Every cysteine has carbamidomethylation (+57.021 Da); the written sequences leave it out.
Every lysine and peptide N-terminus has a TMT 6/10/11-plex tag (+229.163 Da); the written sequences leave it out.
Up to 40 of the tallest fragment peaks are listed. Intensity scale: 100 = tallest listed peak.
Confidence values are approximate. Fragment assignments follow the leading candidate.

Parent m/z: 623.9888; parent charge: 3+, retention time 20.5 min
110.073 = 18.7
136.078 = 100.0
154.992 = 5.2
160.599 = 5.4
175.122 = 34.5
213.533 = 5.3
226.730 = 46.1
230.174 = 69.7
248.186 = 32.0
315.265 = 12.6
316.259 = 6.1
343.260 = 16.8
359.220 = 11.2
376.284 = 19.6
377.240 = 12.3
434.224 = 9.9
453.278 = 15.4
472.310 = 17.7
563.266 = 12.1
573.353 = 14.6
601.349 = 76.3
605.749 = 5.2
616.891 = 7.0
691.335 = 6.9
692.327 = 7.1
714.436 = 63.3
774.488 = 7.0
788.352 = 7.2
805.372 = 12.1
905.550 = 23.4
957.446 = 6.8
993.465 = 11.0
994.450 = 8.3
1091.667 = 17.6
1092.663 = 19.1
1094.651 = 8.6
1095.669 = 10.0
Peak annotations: 136.078 imm Y, 601.349 b3, 230.174 tag ion, 714.436 b4, 175.122 y1, 472.310 b2, 573.353 a3, 563.266 y4, 805.372 y6, 359.220 b1, 993.465 y8, 434.224 y3, 788.352 y6-NH3, 691.335 y5
Candidate peptides:
1. EIELYSTNQECVR	99%
Elemental formula: C76[13C]4H129N20[15N]O28S | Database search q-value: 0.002 | Species: Arabidopsis thaliana

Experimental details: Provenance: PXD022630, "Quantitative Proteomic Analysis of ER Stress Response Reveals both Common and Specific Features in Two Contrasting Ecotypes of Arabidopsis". The sample originates from Arabidopsis thaliana. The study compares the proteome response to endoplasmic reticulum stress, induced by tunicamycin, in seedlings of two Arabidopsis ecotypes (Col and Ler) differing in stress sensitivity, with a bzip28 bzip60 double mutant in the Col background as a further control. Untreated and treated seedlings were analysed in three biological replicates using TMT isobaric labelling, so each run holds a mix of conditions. Sample conditions: material: whole seedlings. Peptides were generated by digestion with trypsin. MS2 spectra: HCD, acquired on Q Exactive.